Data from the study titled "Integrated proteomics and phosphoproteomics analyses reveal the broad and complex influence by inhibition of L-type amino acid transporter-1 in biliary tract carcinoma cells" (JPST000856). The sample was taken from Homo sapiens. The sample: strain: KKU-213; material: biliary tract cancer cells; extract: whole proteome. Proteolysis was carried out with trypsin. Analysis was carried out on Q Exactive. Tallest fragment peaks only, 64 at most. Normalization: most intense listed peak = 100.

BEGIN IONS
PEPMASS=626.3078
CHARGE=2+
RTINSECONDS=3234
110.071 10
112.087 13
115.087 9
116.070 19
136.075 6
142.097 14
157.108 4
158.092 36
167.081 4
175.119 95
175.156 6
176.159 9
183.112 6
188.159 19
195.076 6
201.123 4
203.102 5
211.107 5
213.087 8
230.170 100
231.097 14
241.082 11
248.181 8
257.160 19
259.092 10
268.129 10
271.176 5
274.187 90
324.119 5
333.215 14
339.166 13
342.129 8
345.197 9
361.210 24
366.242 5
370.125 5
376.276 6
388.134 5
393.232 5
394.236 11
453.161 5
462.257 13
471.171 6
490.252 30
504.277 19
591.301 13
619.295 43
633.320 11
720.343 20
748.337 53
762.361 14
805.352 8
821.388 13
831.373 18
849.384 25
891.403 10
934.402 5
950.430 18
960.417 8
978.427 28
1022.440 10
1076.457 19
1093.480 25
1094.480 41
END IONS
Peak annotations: 175.119 y1, 274.187 y2, 504.277 y4, 633.320 y5, 762.361 y6, 891.403 y7, 361.210 b1, 490.252 b2, 619.295 b3, 748.337 b4, 849.384 b5, 978.427 b6, 157.108 y1-H2O, 158.092 y1-NH3, 257.160 y2-NH3, 831.373 b5-H2O, 960.417 b6-H2O, 333.215 a1, 462.257 a2, 591.301 a3, 720.343 a4, 821.388 a5, 950.430 a6, 203.102 internal-ET-CO, 213.087 internal-ET-H2O, 231.097 internal-ET, 241.082 internal-EE-H2O, 259.092 internal-EE, 370.125 internal-EEE-H2O, 388.134 internal-EEE, 112.087 imm. R-NH3, 230.170 cleaved tag
Ranking:
#1 [+229.1629]-MEEETEVR (0.99)
Formula: C48[13C]4H87N12[15N]O20S | Calculated monoisotopic mass: 1250.6016 Da | Mass error: -0.4 ppm | Share of listed intensity explained: 71% | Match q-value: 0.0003 | Protein match: Pinin (PNN, Q9H307) | Organism: Homo sapiens | Precursor neutral mass: 1250.601 Da | Order not fixed by the main ion series: none